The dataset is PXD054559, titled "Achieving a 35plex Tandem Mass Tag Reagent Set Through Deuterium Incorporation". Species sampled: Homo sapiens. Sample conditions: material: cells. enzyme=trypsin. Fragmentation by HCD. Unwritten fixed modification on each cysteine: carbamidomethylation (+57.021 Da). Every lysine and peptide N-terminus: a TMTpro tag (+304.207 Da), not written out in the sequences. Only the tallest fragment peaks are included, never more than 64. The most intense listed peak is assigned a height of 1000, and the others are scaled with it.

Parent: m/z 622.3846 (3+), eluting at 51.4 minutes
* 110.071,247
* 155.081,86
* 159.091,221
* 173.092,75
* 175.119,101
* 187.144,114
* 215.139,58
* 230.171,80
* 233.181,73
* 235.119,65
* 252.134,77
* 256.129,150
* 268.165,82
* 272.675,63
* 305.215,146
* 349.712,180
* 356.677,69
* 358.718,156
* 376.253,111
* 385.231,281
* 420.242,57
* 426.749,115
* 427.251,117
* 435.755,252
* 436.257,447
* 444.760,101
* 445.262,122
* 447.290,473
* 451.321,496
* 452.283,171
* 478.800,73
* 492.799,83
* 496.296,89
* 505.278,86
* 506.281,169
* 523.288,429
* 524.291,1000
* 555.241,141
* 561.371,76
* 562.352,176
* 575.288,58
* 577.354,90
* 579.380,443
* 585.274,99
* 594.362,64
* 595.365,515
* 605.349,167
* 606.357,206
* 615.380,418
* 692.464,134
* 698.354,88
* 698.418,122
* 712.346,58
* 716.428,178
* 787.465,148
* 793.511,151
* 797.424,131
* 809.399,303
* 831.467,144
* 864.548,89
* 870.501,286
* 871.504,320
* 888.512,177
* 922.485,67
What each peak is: 451.321 y1 +K, 579.380 y2 +Q, 692.464 y3 +L, 793.511 y4 +T, 864.548 y5 +A, 376.253 b1 +A, 447.290 b2 +A, 615.380 b4 +PA, 716.428 b5 +T, 787.465 b6 +A, 888.512 b7 +T, 561.371 y2-H2O, 562.352 y2-NH3, 698.418 b5-H2O, 870.501 b7-H2O, 305.215 cleaved tag
Proposed peptide: AAPATATIATLQK
Est. probability: 0.99
Not ruled out: none found
Mods: only the fixed ones
Mass error: +2.2 ppm
Organism: Homo sapiens
Measured neutral mass: 1864.132 Da